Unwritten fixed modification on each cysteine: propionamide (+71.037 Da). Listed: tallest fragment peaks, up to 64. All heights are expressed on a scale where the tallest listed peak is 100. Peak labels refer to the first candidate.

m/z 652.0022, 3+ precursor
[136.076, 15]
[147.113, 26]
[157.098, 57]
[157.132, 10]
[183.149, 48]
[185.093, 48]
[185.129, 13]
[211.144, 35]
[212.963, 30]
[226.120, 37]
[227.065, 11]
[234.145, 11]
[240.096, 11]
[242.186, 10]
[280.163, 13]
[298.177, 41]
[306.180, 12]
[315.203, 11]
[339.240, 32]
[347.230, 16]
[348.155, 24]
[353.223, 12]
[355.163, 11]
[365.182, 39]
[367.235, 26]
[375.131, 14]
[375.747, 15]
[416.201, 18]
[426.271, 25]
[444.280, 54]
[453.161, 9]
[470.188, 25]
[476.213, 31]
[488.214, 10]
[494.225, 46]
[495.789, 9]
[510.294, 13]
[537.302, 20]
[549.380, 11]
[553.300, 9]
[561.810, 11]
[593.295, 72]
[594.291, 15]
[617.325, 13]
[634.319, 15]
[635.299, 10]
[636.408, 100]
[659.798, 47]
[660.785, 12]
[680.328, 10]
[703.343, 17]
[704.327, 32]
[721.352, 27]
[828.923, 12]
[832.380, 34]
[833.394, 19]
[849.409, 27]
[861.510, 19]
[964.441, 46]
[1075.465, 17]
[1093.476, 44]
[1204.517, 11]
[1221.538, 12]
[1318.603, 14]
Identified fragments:
mz,ion
147.113,y1
365.182,y2
494.225,y3
593.295,y4
721.352,y5
849.409,y6
964.441,y7
1093.476,y8
1221.538,y9
1318.603,y10
659.798,y10++
828.923,y13++
185.093,b2
298.177,b3
426.271,b4
636.408,b6
367.235,b7++
861.510,b8
495.789,b9++
553.300,b10++
617.325,b11++
348.155,y2-NH3
476.213,y3-H2O
703.343,y5-H2O
704.327,y5-NH3
832.380,y6-NH3
416.201,y6-H2O++
1075.465,y8-H2O
1204.517,y9-NH3
280.163,b3-H2O
157.098,a2
183.149,int PL-CO
211.144,int PL
226.120,int PQ
242.186,int LK
339.240,int PLK
355.163,int PQE
470.188,int PQED
549.380,int PLKPL
680.328,int PLPQED
Possible sequences:
  SPLKPLPQEDQQVEW[Dioxidation]K [strong]
Elemental formula: C87H136N22O29
Theoretical neutral mass: 1952.9844 Da
Mass error: +0.2 ppm
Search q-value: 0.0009
Order not shown by the fragments: S1-P2, P5-L6

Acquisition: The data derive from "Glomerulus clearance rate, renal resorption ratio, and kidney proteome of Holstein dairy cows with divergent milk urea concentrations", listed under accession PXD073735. Species sampled: Bos taurus. Experimental condition: strain: German Holstein; material: kidney cortex and medulla; medium: total mixed ration, 15% crude protein. Digestion: trypsin. MS instrument: Q Exactive HF.